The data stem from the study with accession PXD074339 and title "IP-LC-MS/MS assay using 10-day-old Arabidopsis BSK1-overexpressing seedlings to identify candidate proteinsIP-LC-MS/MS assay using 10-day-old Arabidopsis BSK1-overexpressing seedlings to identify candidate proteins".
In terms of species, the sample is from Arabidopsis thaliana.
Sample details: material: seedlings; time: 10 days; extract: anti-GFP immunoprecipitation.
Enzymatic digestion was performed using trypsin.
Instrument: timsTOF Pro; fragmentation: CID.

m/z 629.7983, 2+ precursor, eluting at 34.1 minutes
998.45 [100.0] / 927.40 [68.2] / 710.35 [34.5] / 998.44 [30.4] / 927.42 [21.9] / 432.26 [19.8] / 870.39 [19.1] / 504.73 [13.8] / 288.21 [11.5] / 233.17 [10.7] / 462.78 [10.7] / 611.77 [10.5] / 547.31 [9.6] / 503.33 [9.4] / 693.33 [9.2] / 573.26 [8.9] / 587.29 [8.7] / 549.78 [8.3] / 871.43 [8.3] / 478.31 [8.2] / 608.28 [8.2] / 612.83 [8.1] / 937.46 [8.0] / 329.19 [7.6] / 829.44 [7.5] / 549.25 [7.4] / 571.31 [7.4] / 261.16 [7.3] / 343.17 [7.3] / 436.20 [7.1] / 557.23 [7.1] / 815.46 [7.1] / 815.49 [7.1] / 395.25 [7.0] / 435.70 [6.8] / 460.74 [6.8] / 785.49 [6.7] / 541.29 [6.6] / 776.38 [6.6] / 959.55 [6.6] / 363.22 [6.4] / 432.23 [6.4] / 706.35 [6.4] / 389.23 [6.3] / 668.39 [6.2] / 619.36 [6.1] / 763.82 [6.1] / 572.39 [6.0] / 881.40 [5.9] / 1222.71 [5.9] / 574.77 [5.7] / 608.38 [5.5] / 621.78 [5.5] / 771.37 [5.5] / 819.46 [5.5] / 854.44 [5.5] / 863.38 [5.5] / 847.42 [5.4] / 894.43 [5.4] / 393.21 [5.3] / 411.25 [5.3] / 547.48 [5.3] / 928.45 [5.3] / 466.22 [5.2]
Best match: LFAGC[Carbamidomethyl]YDGSLR
Chance of being right: 99%
Alternatives: -
Mods: carbamidomethylation on C5
Bond coverage: 7 of 10
Precursor neutral mass: 1257.582 Da
Order not shown by the fragments: Y6-D7, G8-S9, L10-R11
Annotation: 927.40 is y8, 710.35 is y6, 998.44 is y9, 432.26 is y4, 870.39 is y7, 288.21 is y2, 233.17 is a2, 693.33 is y6-NH3, 573.26 is y10^2+, 549.25 is b5, 261.16 is b2